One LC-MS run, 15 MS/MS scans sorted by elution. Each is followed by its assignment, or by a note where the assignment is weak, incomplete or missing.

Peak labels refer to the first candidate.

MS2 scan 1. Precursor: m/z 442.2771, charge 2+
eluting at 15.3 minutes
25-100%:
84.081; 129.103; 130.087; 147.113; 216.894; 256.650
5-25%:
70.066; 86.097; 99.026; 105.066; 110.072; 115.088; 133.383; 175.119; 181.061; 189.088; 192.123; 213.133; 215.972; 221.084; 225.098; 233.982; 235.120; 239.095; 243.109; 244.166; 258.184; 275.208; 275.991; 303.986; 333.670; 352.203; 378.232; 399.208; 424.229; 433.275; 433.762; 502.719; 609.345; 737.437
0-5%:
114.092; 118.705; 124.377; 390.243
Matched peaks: 70.066 (immonium P), 84.081 (immonium K-NH3), 86.097 (immonium L/I), 129.103 (y1-H2O), 130.087 (y1-NH3), 147.113 (y1), 225.098 (b2-H2O), 243.109 (b2), 258.184 (y2-NH3), 275.208 (y2), 399.208 (b3), 433.275 (precursor-H2O++), 433.762 (precursor-NH3++), 609.345 (b5), 737.437 (b6)
Sequences that fit:
* NQRPIKK: tentative

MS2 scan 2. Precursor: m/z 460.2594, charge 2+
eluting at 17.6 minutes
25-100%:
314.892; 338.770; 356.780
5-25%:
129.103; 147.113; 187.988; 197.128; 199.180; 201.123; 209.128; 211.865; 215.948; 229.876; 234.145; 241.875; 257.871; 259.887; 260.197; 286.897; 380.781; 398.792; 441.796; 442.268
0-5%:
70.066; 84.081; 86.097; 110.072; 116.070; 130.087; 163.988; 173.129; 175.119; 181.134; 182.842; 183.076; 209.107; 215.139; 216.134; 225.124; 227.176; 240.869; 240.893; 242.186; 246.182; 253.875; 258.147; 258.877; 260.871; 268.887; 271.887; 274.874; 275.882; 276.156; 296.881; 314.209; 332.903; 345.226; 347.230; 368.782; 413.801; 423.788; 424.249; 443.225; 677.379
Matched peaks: none
Sequences that fit: not identified

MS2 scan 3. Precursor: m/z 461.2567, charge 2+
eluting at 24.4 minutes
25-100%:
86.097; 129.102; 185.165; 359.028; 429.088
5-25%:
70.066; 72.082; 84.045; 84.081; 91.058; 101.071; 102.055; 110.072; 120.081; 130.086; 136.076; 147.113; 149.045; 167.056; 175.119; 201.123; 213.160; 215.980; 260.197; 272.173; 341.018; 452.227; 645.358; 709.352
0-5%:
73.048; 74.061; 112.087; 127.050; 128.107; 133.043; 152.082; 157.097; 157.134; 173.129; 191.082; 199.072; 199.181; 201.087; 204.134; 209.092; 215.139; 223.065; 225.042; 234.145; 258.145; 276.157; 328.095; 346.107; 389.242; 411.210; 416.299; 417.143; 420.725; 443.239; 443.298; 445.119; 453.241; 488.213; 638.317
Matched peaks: none
Sequences that fit: unknown

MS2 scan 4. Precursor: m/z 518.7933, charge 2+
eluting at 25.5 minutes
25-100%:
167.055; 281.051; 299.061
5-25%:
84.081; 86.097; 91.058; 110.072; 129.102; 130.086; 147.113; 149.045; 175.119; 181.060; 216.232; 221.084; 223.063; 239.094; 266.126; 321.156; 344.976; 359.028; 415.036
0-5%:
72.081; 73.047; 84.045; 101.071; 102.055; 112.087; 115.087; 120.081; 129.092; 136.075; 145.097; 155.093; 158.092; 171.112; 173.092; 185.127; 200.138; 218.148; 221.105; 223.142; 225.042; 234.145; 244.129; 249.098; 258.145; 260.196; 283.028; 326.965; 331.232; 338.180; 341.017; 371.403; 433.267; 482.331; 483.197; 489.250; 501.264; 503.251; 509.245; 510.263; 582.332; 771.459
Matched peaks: none
Sequences that fit: no reliable match

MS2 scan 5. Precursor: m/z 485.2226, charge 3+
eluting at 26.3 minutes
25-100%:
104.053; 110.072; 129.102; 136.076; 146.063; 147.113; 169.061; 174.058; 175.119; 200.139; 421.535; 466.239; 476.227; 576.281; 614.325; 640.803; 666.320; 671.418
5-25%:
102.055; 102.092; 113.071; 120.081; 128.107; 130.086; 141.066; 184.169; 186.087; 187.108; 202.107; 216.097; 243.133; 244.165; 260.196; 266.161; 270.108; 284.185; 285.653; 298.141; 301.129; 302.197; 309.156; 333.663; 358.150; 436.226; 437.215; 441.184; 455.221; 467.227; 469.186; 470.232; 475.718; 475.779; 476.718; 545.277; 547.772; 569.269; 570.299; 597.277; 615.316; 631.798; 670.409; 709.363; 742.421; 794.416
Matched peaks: none
Sequences that fit: unidentified

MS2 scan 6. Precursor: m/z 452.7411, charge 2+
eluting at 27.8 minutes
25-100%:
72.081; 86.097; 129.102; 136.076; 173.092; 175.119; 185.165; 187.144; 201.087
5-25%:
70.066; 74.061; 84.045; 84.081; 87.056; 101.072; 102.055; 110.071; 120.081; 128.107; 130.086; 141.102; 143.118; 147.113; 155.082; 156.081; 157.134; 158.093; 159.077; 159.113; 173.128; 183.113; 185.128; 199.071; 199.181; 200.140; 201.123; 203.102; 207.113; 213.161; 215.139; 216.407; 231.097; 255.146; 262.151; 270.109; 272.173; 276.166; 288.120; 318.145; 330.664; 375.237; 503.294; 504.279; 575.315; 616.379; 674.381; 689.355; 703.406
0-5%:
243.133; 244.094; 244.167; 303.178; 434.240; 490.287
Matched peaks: 72.081 (immonium V), 74.061 (a1), 84.045 (immonium E-H2O), 86.097 (immonium L/I), 102.055 (immonium E), 158.093 (y1-NH3), 175.119 (y1), 203.102 (a2), 231.097 (b2), 262.151 (y2), 504.279 (y4), 575.315 (y5), 674.381 (y6)
Sequences that fit:
* TEVAIESR: leaning

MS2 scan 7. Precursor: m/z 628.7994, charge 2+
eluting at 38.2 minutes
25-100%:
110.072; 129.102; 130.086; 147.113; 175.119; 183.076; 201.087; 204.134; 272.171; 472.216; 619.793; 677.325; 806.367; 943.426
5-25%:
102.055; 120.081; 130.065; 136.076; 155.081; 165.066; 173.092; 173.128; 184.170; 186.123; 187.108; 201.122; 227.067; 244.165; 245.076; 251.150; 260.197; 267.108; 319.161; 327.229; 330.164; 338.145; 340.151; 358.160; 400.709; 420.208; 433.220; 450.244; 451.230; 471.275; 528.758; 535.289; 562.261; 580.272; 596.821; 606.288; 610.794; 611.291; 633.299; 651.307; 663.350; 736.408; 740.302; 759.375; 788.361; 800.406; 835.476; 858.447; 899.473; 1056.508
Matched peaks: 102.055 (immonium E), 110.072 (immonium H), 129.102 (y1-H2O), 130.086 (y1-NH3), 147.113 (y1), 251.150 (b2), 260.197 (y2), 330.164 (y5-H2O++), 562.261 (b5-H2O), 580.272 (b5), 619.793 (precursor-H2O++), 677.325 (y5)
Sequences that fit:
* HLEEAQEC[Carbamidomethyl]LK: doubtful
* HLEAEQEC[Carbamidomethyl]LK: doubtful
The peaks leave doubt about the order of one residue pair.

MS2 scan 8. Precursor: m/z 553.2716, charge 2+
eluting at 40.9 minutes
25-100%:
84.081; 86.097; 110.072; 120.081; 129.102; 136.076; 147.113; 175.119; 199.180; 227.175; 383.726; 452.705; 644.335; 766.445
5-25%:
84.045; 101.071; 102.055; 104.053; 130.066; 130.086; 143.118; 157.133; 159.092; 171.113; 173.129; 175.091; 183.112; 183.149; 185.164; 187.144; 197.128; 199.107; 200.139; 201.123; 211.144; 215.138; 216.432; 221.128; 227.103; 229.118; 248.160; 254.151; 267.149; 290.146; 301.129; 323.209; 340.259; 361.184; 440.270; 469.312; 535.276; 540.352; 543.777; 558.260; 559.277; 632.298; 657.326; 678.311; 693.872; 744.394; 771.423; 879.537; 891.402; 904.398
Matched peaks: none
Sequences that fit: unassigned

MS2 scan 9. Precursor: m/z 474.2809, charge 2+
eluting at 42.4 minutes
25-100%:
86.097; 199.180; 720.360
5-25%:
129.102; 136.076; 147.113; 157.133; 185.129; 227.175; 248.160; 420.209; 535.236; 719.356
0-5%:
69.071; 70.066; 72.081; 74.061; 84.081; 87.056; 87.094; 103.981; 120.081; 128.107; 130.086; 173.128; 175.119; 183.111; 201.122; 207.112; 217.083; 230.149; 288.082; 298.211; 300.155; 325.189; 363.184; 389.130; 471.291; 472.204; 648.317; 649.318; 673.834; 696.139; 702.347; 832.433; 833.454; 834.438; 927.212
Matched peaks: none
Sequences that fit: none found
Seems to contain ions of: IIALDGDTK, charge 2, m/z 473.27; its peaks: 147.113 (y1), 227.175 (b2), 248.160 (y2), 298.211 (b3), 420.209 (y4), 535.236 (y5), 648.317 (y6), 719.356 (y7)

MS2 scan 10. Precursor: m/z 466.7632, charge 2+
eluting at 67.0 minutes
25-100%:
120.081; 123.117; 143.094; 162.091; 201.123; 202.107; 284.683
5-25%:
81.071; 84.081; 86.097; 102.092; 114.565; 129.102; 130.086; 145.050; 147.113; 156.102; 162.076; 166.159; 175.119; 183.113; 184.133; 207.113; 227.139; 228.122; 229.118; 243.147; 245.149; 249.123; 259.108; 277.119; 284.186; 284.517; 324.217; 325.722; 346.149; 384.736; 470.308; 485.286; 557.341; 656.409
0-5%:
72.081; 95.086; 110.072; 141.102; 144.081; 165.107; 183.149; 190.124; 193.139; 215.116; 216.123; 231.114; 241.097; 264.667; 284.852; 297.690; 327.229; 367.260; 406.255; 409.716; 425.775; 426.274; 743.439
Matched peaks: none
Sequences that fit: unassigned

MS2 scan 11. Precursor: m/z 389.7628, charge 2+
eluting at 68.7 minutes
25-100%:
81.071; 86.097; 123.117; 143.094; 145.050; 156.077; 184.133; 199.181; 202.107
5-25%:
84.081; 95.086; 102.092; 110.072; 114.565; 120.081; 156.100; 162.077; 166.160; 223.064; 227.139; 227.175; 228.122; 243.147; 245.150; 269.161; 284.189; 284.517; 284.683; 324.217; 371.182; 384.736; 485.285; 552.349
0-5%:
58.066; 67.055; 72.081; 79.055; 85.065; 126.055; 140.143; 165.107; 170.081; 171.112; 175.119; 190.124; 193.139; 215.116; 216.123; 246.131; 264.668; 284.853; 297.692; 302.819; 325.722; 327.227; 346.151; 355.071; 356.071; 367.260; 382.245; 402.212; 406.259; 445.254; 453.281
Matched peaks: 72.081 (immonium V), 86.097 (immonium L/I), 110.072 (immonium H), 156.077 (y1), 199.181 (a2), 227.175 (b2), 269.161 (y2), 382.245 (y3), 453.281 (y4), 552.349 (y5)
Sequences that fit:
* LLVALLH: leaning

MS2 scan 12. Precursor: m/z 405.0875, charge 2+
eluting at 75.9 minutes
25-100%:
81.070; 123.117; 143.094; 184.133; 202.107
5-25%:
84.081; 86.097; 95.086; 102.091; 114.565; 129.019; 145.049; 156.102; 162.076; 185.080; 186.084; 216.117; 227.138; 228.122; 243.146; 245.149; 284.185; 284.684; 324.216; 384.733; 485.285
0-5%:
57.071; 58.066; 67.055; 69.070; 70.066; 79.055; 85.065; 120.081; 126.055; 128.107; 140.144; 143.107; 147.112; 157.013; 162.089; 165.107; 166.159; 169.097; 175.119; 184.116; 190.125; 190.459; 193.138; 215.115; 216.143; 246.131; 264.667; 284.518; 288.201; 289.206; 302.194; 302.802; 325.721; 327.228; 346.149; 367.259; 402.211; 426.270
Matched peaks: none
Sequences that fit: unidentified

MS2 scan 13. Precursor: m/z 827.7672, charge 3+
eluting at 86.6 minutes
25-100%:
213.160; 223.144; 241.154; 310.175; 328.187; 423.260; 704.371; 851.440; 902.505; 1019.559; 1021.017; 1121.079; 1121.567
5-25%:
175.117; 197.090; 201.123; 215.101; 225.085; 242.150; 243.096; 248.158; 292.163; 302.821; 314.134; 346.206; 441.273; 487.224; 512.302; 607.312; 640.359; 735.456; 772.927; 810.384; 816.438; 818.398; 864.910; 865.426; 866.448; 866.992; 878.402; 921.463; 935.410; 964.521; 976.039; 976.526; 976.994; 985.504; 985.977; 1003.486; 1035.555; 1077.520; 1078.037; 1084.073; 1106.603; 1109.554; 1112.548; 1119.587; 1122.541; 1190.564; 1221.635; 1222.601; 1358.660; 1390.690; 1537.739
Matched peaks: none
Sequences that fit: no confident match

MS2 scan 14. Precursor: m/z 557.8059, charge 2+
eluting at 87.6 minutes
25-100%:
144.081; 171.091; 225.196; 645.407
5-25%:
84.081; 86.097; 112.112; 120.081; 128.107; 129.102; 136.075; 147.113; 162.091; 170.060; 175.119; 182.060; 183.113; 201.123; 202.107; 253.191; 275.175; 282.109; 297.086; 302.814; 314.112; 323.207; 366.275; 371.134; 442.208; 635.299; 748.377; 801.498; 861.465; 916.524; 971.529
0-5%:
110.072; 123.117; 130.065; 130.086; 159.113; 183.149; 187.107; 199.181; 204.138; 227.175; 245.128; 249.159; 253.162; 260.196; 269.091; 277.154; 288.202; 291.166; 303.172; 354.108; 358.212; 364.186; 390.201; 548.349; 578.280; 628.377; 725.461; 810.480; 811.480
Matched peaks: none
Sequences that fit: unknown

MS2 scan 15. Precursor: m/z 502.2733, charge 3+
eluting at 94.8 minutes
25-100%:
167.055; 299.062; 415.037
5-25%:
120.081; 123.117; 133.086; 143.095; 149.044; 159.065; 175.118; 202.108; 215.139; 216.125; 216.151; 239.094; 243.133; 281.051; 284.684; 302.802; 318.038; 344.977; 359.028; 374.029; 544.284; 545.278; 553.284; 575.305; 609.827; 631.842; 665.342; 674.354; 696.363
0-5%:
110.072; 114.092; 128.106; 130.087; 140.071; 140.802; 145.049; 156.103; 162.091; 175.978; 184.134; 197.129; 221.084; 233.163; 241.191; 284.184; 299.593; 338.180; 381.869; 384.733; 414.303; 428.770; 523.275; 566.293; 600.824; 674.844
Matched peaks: 175.118 (y1), 215.139 (a2), 243.133 (b2), 545.278 (b9++), 566.293 (y9-H2O++), 575.305 (y9++), 631.842 (y10++), 696.363 (y11++)
Sequences that fit:
* IEIEQNYAKQLR: doubtful

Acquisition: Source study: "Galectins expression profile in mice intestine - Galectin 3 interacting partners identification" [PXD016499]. Sample source (organism): Mus musculus. Recorded for this sample: strain: C57BL/6; material: jejunum enterocytes. The proteins were cleaved with trypsin. MS2 fragmentation method: HCD.